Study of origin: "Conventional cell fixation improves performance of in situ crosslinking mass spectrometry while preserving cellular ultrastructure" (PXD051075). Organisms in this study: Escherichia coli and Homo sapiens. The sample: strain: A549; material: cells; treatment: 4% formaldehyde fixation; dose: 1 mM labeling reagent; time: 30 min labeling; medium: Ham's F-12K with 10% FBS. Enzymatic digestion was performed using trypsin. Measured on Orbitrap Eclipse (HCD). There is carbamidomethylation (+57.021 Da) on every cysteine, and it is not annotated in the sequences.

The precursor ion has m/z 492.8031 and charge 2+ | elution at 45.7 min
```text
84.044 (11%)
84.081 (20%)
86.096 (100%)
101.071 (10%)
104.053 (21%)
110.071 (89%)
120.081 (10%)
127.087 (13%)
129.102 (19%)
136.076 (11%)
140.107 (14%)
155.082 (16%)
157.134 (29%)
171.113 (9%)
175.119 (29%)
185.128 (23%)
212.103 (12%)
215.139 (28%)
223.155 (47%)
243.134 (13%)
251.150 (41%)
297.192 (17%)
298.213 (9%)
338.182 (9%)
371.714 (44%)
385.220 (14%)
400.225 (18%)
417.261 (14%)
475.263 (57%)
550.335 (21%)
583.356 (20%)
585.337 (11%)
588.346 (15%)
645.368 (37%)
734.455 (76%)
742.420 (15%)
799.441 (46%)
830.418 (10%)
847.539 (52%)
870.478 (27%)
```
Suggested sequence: HLK(prop)IVYR
Est. probability: 0.90
Lower-ranked matches: none
Mods: propionylation on K3; Calculated monoisotopic mass: 983.5916 Da; Share of listed intensity explained: 46%; Backbone bonds with an ion: 5 of 6; Protein: Large ribosomal subunit protein eL37 (RPL37, P61927); Organism: Homo sapiens; Neutral mass: 983.592 Da; Order not shown by the fragments: I4-V5
Fragment assignments:
- 86.096: immonium L/I
- 110.071: immonium H
- 734.455: y5
- 847.539: y6
- 223.155: a2
- 251.150: b2
- 175.119: y1
- 550.335: y4
- 417.261: b3-18
- 136.076: immonium Y
- 338.182: y2
- 298.213: int LK(prop)